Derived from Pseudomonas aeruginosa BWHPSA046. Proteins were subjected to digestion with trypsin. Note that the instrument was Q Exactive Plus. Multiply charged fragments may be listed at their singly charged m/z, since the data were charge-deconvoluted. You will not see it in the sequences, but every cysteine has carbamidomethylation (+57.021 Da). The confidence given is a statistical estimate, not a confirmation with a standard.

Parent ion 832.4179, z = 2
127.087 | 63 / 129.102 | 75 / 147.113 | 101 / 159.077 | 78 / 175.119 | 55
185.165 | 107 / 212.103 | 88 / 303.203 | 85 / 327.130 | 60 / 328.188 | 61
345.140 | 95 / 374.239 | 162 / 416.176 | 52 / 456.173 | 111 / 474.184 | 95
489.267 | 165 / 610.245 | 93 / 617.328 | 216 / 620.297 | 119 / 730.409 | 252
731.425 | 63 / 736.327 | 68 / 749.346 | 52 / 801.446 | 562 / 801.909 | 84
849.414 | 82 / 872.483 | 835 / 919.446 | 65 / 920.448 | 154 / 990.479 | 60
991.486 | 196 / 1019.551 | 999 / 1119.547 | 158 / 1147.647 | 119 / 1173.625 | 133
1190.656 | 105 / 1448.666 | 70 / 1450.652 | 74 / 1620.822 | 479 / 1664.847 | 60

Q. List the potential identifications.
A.
1. GTADEK[Carbamyl]FAALQDAGVK: good, 90%

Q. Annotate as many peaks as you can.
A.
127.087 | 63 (?) / 129.102 | 75 (y1-18) / 147.113 | 101 (y1) / 159.077 | 78 (b2) / 175.119 | 55 (?)
185.165 | 107 (?) / 212.103 | 88 (b3-18) / 303.203 | 85 (y3) / 327.130 | 60 (b4-18) / 328.188 | 61 (?)
345.140 | 95 (b4) / 374.239 | 162 (y4) / 416.176 | 52 (internal DEK[Carbamyl]) / 456.173 | 111 (b5-18) / 474.184 | 95 (b5)
489.267 | 165 (y5) / 610.245 | 93 (?) / 617.328 | 216 (y6) / 620.297 | 119 (?) / 730.409 | 252 (y7)
731.425 | 63 (?) / 736.327 | 68 (?) / 749.346 | 52 (?) / 801.446 | 562 (y8) / 801.909 | 84 (?)
849.414 | 82 (?) / 872.483 | 835 (y9) / 919.446 | 65 (?) / 920.448 | 154 (?) / 990.479 | 60 (?)
991.486 | 196 (?) / 1019.551 | 999 (y10) / 1119.547 | 158 (?) / 1147.647 | 119 (?) / 1173.625 | 133 (y11-17)
1190.656 | 105 (y11) / 1448.666 | 70 (?) / 1450.652 | 74 (?) / 1620.822 | 479 (?) / 1664.847 | 60 (?)

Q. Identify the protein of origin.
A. Succinate--CoA ligase [ADP-forming] subunit alpha (sucD, Q51567), residues 257 to 272.

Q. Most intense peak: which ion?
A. Ion y10 is the peak at m/z 1019.551: the last 10 residues (FAALQDAGVK), charge 1+.

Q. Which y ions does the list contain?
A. y1, y3, y4, y5, y6, y7, y8, y9, y10 and y11.

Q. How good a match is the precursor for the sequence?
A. The theoretical value, m/z 832.4179, yields a relative error of 0.0 ppm.